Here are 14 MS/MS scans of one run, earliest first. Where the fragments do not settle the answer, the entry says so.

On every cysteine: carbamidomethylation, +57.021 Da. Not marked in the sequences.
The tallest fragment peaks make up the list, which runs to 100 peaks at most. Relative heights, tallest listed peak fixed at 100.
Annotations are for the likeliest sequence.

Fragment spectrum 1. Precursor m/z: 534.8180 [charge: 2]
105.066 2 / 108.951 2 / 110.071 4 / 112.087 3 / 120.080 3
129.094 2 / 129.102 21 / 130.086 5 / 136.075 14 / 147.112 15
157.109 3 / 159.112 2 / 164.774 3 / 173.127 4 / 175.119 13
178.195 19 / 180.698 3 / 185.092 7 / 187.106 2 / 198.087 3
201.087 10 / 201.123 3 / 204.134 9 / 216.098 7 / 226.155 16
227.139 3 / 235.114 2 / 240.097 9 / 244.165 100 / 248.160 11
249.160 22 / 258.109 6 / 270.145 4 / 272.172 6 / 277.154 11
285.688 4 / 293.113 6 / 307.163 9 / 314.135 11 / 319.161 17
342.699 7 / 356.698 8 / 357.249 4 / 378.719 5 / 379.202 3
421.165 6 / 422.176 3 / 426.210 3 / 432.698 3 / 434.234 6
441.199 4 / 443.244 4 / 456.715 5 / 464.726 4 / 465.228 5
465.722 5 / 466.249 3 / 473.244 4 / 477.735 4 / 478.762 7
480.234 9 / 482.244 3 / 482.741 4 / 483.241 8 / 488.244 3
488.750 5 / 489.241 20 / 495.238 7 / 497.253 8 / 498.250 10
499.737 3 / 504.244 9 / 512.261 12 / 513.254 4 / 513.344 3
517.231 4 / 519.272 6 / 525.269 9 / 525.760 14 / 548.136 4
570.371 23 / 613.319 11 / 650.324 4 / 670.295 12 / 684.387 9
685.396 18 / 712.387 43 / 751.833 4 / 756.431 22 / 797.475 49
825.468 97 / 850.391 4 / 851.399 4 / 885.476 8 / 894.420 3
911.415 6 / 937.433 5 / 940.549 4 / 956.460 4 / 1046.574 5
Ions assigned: 147.11 [y1 +K]; 244.17 [y2 +P]; 357.25 [y3 +L]; 258.11 [b3 +ADA]; 712.39 [b7]; 825.47 [b8 +L]; 129.10 [y1-H2O]; 130.09 [y1-NH3]; 226.16 [y2-H2O]; 227.14 [y2-NH3]; 240.10 [b3-H2O]; 684.39 [a7]; 797.48 [a8]
Hits:
1. ADAEVIILPK (confidence 80%)

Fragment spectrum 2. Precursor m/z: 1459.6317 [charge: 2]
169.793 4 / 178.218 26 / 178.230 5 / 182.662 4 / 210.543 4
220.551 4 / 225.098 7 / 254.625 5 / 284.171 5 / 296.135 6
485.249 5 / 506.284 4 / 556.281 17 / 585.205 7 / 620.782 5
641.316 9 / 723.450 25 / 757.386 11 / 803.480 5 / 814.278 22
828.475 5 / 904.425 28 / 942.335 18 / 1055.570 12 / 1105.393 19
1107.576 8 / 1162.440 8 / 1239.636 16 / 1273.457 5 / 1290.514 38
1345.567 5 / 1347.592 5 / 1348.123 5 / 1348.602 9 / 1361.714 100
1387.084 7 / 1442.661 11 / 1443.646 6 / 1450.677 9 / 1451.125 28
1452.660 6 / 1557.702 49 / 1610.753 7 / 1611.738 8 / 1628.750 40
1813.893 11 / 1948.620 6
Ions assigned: 284.17 [y2 +HK]; 485.25 [y4 +NS]; 556.28 [y5 +A]; 1055.57 [y9]; 1628.75 [y15]; 1813.89 [y17 +GK]; 1347.59 [y24(2+)]; 225.10 [b2 +SH]; 296.14 [b3 +A]; 585.21 [b5 +CE]; 814.28 [b7 +ND]; 942.34 [b8 +Q]; 1105.39 [b9 +Y]; 1162.44 [b10 +G]; 1290.51 [b11 +K]; 1610.75 [y15-H2O]; 1611.74 [y15-NH3]; 1451.13 [p-NH3(2+)]
Hits:
1. SHACENDQYGKPGGCSDICLLANSHK (confidence 90%)
From protein: Prolow-density lipoprotein receptor-related protein 1 (LRP1, Q07954)
Order not fixed by the main ion series: S1-H2, C4-E5, N6-D7, P12-D17, I18-L21, N23-S24, H25-K26

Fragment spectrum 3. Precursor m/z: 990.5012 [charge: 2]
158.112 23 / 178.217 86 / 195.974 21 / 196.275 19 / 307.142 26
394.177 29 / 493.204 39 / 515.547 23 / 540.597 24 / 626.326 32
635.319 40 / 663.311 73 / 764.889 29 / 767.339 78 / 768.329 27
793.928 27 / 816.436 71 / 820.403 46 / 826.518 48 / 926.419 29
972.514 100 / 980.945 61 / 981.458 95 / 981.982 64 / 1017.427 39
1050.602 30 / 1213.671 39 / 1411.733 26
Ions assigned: 307.14 [y2 +CK]; 394.18 [y3 +S]; 767.34 [y6 +PEF]; 1017.43 [y8 +SY]; 826.52 [b7]; 1050.60 [b9 +HS]; 1213.67 [b10 +Y]; 793.93 [b13(2+) +PEF]; 981.98 [p-NH3(2+)]
Hits:
1. RKVESIIHSYPEFSCK (confidence 90%)
From protein: Peroxisomal acyl-coenzyme A oxidase 2 (ACOX2, Q99424)
Order not fixed by the main ion series: R1-I7, P11-F13, C15-K16

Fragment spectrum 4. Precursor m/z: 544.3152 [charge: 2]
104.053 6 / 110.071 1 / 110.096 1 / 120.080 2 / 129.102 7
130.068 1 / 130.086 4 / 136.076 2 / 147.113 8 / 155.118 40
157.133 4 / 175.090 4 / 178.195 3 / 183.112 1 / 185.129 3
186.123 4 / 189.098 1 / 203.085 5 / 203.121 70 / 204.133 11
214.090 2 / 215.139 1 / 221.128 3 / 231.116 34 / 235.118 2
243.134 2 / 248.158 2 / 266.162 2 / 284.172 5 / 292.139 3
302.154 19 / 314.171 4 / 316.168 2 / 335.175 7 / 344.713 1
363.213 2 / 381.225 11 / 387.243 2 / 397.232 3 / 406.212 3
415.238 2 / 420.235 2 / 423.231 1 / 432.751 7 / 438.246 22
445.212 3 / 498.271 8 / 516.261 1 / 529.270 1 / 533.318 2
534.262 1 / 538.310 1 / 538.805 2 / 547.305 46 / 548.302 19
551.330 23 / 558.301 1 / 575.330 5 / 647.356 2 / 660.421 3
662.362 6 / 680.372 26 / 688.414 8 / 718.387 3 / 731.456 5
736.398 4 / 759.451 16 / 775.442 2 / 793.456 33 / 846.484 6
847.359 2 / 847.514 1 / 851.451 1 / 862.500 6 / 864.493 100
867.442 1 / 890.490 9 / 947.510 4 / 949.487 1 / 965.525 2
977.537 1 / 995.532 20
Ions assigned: 147.11 [y1 +K]; 575.33 [y4 +KHY]; 662.36 [y5 +S]; 775.44 [y6 +L]; 846.48 [y7 +A]; 129.10 [y1-H2O]; 130.09 [y1-NH3]; 558.30 [y4-NH3]; 110.07 [imm(H)]; 136.08 [imm(Y)]
Hits:
1. AGLALSKHYK (confidence 80%)
2. AGLALSKYHK (confidence 5%)

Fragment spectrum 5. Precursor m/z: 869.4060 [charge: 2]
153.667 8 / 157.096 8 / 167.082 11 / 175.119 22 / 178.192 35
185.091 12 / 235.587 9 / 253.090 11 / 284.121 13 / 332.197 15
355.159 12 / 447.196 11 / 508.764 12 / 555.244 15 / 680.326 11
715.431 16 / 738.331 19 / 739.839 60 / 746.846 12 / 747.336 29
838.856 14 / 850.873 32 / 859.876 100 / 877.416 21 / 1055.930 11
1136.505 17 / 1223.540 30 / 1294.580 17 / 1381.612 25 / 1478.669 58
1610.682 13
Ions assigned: 175.12 [y1 +R]; 877.42 [y6]; 1136.51 [y8 +CV]; 1223.54 [y9 +S]; 1294.58 [y10 +A]; 1381.61 [y11 +S]; 1478.67 [y12 +P]; 739.84 [y12(2+)]
Hits:
1. KMPSASCVYNVYYR (confidence 99%)
From protein: Sortilin-related receptor (SORL1, Q92673)
Order not fixed by the main ion series: K1-M2, C7-V8, Y9-Y13

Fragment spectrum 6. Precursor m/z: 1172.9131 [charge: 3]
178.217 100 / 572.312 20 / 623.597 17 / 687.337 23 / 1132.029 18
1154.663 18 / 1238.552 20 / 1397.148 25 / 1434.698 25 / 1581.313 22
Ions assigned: 572.31 [y5]; 687.34 [y6 +D]; 1238.55 [y11]; 1434.70 [y13 +PV]; 1132.03 [y21(2+)]
Hits:
1. EKVGVIVDVLSDTASNHNGFPVVEHADDTQPAR (confidence 60%)

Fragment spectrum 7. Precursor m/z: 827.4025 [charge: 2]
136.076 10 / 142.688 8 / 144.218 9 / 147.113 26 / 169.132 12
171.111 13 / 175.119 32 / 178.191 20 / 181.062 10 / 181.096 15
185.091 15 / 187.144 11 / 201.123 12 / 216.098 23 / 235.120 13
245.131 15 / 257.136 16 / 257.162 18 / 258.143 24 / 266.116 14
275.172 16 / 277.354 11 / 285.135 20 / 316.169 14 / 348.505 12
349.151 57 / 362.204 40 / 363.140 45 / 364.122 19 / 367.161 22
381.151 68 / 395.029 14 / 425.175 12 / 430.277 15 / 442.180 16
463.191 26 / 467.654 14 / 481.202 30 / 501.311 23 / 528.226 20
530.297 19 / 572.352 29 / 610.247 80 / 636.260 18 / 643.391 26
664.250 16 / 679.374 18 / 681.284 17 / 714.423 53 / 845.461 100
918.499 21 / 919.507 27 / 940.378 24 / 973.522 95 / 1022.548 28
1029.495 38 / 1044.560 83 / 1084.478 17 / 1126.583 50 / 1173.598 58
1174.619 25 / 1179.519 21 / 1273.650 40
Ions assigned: 175.12 [y1 +R]; 430.28 [y4 +ALA]; 501.31 [y5 +A]; 572.35 [y6 +A]; 643.39 [y7 +A]; 714.42 [y8 +A]; 845.46 [y9 +M]; 973.52 [y10 +Q]; 1044.56 [y11 +A]; 1173.60 [y12 +E]; 266.12 [b3 +(pyro)-QGP]; 367.16 [b4 +T]; 481.20 [b5 +N]; 610.25 [b6 +E]; 681.28 [b7 +A]; 940.38 [b9 +QM]; 349.15 [b4-H2O]; 463.19 [b5-H2O]; 664.25 [b7-NH3]; 216.10 [internal TN]
Hits:
1. (pyro)-QGPTNEAQMAAAAALAR (confidence 99%)
From protein: UBX domain-containing protein 6 (UBXN6, Q9BZV1)
Order not fixed by the main ion series: Q1-P3, A14-A16

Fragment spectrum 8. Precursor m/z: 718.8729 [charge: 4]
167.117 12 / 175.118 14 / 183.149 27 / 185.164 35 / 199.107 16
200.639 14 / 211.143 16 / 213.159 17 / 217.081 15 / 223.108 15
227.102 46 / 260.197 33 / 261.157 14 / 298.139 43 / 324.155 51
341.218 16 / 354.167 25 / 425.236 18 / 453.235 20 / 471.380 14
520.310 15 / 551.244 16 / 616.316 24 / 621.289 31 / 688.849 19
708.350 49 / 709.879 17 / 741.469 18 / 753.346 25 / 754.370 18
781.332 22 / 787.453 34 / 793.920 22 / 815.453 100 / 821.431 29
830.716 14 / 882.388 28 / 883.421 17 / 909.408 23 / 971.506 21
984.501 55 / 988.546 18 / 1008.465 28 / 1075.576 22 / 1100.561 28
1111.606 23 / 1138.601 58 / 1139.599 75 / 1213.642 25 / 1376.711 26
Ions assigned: 260.20 [y2 +IK]; 741.47 [y6]; 971.51 [y8 +DD]; 1100.56 [y9 +E]; 1213.64 [y10 +L]; 1376.71 [y11 +Y]; 688.85 [y11(2+)]; 793.92 [y13(2+) +PL]; 213.16 [b2 +VL]; 341.22 [b3 +Q]; 821.43 [b15-H2O(2+)]; 185.16 [a2]
Hits:
1. VLQNGGDKLETMPLYLEDDIRPDIK (confidence 90%)
From protein: Stearoyl-CoA desaturase (SCD, O00767)
Order not fixed by the main ion series: V1-L2, N4-M12, P13-L14, I20-D23, I24-K25

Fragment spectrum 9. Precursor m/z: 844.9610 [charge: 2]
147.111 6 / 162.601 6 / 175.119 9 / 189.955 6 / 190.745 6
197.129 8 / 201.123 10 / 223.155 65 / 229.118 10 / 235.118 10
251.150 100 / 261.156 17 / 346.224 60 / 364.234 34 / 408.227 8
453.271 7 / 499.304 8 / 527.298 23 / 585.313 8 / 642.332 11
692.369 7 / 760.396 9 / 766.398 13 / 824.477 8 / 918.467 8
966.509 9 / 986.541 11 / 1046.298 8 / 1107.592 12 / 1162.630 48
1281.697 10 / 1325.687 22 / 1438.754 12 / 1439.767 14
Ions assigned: 147.11 [y1 +K]; 261.16 [y2 +N]; 408.23 [y3 +F]; 766.40 [y6 +NML]; 966.51 [y8 +TV]; 1162.63 [y10 +PV]; 1325.69 [y11 +Y]; 1438.75 [y12 +L]; 251.15 [b2 +HL]; 364.23 [b3 +L]; 527.30 [b4 +Y]; 824.48 [b7 +PVT]; 1281.70 [b11]; 346.22 [b3-H2O]; 453.27 [b8-H2O(2+)]; 223.16 [a2]; 499.30 [a4]; 197.13 [internal PV]; 201.12 [internal VT]; 642.33 [internal PVTVNM]; 1439.77 [y12 M+1]
Hits:
1. HLLYPVTVNMLFNK (confidence 99%)
From protein: 24-hydroxycholesterol 7-alpha-hydroxylase (CYP39A1, Q9NYL5)
Order not fixed by the main ion series: H1-L2, P5-V6, N9-L11

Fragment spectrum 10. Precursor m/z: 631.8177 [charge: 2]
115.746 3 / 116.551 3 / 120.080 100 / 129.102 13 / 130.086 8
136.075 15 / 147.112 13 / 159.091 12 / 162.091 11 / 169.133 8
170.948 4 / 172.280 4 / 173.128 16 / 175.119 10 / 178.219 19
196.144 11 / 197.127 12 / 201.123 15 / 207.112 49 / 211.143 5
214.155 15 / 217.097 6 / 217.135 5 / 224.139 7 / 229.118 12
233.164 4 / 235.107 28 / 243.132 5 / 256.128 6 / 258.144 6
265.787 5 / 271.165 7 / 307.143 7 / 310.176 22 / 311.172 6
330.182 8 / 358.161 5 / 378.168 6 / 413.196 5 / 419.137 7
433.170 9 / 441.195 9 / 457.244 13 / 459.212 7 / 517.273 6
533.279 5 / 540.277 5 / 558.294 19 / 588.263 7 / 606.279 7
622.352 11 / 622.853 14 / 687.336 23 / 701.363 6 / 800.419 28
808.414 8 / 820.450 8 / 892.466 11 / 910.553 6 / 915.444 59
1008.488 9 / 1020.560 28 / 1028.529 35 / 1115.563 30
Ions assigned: 147.11 [y1 +K]; 310.18 [y2 +Y]; 457.24 [y3 +F]; 558.29 [y4 +T]; 687.34 [y5 +E]; 800.42 [y6 +I]; 915.44 [y7 +D]; 1028.53 [y8 +I]; 1115.56 [y9 +S]; 235.11 [b2 +FS]; 129.10 [y1-H2O]; 130.09 [y1-NH3]; 540.28 [y4-H2O]; 217.10 [b2-H2O]; 330.18 [b3-H2O]; 207.11 [a2]; 173.13 [internal SI-CO]; 201.12 [internal SI]; 229.12 [internal ID]; 243.13 [internal IE]; 358.16 [internal DIE]; 378.17 [internal ETF]; 459.21 [internal DIET]; 120.08 [imm(F)]; 136.08 [imm(Y)]
Hits:
1. FSIDIETFYK (confidence 99%)
From protein: Membrane-associated phosphatidylinositol transfer protein 2 (PITPNM2, Q9BZ72)
Order not fixed by the main ion series: none

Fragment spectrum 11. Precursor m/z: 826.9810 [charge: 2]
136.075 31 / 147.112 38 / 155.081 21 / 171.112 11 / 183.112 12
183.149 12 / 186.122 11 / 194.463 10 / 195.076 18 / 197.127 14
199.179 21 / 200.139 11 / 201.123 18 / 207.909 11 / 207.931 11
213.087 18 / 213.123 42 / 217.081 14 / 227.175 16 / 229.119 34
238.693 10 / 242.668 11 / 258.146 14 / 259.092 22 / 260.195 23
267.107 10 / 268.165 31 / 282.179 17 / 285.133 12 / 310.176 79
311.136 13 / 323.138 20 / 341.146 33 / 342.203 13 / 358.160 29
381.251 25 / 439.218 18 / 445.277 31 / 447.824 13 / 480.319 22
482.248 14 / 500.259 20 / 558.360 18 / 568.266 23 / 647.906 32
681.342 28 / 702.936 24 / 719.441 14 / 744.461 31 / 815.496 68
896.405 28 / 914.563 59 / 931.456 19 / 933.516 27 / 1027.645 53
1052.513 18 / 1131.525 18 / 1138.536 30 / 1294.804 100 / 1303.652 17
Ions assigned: 147.11 [y1 +K]; 445.28 [y4 +GLQ]; 558.36 [y5 +L]; 744.46 [y7 +SV]; 815.50 [y8 +A]; 914.56 [y9 +V]; 1027.65 [y10 +L]; 1294.80 [y13 +PGL]; 647.91 [y13(2+)]; 258.15 [y2-NH3]; 702.94 [y14-H2O(2+)]; 213.09 [b2-H2O]; 341.15 [b3-H2O]; 268.17 [internal PGL]; 381.25 [internal PGLL]; 480.32 [internal PGLLV]
Hits:
1. ETQPGLLVASVLGLQK (confidence 99%)
From protein: BLOC-2 complex member HPS3 (HPS3, Q969F9)
Order not fixed by the main ion series: E1-Q3, P4-L6, S10-V11, G13-Q15

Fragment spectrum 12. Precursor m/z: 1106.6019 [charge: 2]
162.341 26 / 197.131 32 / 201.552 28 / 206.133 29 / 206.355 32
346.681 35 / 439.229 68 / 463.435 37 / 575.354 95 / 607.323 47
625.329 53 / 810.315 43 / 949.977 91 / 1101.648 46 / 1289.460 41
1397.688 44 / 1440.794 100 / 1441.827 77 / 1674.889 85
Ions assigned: 575.35 [y5]; 1101.65 [y10]; 1440.79 [y13 +PLE]; 1674.89 [y15 +SF]; 439.23 [b4]; 625.33 [b6 +VS]; 607.32 [b6-H2O]
Hits:
1. ISTHVSFPLEGLDLQPFLAK (confidence 90%)
From protein: Ubiquitin carboxyl-terminal hydrolase 33 (USP33, Q8TEY7)
Order not fixed by the main ion series: I1-H4, P8-E10, G11-Q15, P16-K20

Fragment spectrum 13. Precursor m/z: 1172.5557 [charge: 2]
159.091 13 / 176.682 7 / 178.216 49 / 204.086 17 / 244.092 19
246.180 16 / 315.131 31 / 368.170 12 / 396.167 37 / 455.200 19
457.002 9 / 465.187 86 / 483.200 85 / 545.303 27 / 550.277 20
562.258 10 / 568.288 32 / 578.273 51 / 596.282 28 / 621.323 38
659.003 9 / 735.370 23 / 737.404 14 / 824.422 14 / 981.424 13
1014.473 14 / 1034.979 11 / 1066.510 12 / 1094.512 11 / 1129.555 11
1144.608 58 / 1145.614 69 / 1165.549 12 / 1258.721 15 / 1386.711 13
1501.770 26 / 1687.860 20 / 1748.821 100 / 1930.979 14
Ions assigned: 246.18 [y2 +VK]; 621.32 [y5 +PYD]; 735.37 [y6 +N]; 981.42 [y8 +MD]; 1094.51 [y9 +L]; 1165.55 [y10 +A]; 1748.82 [y15]; 396.17 [b3 +(pyro)-QFH]; 483.20 [b4 +S]; 596.28 [b5 +I]; 1034.98 [y18-NH3(2+)]; 465.19 [b4-H2O]; 578.27 [b5-H2O]; 368.17 [a3]; 455.20 [a4]; 568.29 [a5]; 159.09 [imm(W)]
Hits:
1. (pyro)-QFHSIPATWQALMDNPYDVK (confidence 90%)
From protein: Neurobeachin-like protein 1 (NBEAL1, Q6ZS30)
Order not fixed by the main ion series: Q1-H3, P6-Q10, M13-D14, P16-D18, V19-K20

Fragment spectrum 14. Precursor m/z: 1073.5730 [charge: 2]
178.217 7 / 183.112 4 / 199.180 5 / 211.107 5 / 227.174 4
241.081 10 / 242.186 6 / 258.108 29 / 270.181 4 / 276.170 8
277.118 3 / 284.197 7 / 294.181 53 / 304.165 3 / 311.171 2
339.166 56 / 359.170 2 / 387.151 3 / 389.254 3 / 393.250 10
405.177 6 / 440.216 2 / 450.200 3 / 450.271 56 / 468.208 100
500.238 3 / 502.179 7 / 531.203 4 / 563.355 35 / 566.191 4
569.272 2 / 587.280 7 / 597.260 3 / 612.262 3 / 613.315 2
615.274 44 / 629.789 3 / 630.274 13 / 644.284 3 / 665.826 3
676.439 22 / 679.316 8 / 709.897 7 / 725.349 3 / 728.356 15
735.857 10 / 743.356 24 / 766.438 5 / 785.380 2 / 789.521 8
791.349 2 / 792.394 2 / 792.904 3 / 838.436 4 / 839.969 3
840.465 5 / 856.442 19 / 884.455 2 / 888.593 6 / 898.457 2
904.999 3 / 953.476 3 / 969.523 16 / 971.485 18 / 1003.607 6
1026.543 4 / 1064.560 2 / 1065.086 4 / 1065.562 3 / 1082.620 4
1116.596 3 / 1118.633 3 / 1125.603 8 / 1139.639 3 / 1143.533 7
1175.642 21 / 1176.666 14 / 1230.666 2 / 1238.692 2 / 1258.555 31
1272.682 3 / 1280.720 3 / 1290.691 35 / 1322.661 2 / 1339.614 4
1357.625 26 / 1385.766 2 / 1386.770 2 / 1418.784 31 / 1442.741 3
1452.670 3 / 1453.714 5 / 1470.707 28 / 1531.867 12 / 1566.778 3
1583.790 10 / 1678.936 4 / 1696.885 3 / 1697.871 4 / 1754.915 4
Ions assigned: 294.18 [y2 +FK]; 393.25 [y3 +V]; 450.27 [y4 +G]; 563.36 [y5 +I]; 676.44 [y6 +I]; 789.52 [y7 +I]; 888.59 [y8 +V]; 1003.61 [y9 +D]; 1118.63 [y10 +D]; 1290.69 [y12 +DG]; 1418.78 [y13 +K]; 709.90 [y13(2+)]; 1531.87 [y14 +L]; 766.44 [y14(2+)]; 1678.94 [y15 +F]; 839.97 [y15(2+)]; 211.11 [b2 +(pyro)-QV]; 339.17 [b3 +Q]; 468.21 [b4 +E]; 615.27 [b5 +F]; 728.36 [b6 +L]; 971.49 [b8 +KD]; 1143.53 [b10 +GD]; 1258.56 [b11 +D]; 629.79 [b11(2+)]; 1357.63 [b12 +V]; 679.32 [b12(2+)]; 1470.71 [b13 +I]; 735.86 [b13(2+)]; 1583.79 [b14 +I]; 792.39 [b14(2+)]; 1696.89 [b15 +I]; 276.17 [y2-H2O]; 1272.68 [y12-H2O]; 450.20 [b4-H2O]; 597.26 [b5-H2O]; 838.44 [b7-H2O]; 953.48 [b8-H2O]; 1339.61 [b12-H2O]; 1566.78 [b14-NH3]; 183.11 [a2]; 311.17 [a3]; 440.22 [a4]; 587.28 [a5]; 1064.56 [p-H2O(2+)]; 199.18 [internal II-CO]; 227.17 [internal II]; 242.19 [internal LK]; 258.11 [internal QE]; 270.18 [internal IGV]; 277.12 [internal EF]; 284.20 [internal IIG]; 304.17 [internal GVF]; 387.15 [internal GDDV]; 389.25 [internal FLK]; 405.18 [internal QEF]; 840.47 [y15(2+) M+1]
Hits:
1. (pyro)-QVQEFLKDGDDVIIIGVFK (confidence 99%)
From protein: Protein disulfide-isomerase A4 (PDIA4, P13667)
Order not fixed by the main ion series: Q1-V2, F18-K19

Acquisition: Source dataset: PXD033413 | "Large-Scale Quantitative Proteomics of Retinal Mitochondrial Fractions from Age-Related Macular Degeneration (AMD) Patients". The specimen is from Homo sapiens. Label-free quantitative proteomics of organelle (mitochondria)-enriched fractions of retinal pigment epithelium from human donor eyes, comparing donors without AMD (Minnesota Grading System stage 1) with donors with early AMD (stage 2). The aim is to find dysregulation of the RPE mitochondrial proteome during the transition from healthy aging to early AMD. Sample details: material: retinal pigment epithelium, organelle-enriched fraction; clinical group: early AMD (Minnesota Grading System stage 2). Proteolysis: trypsin. Run on Orbitrap Fusion Lumos.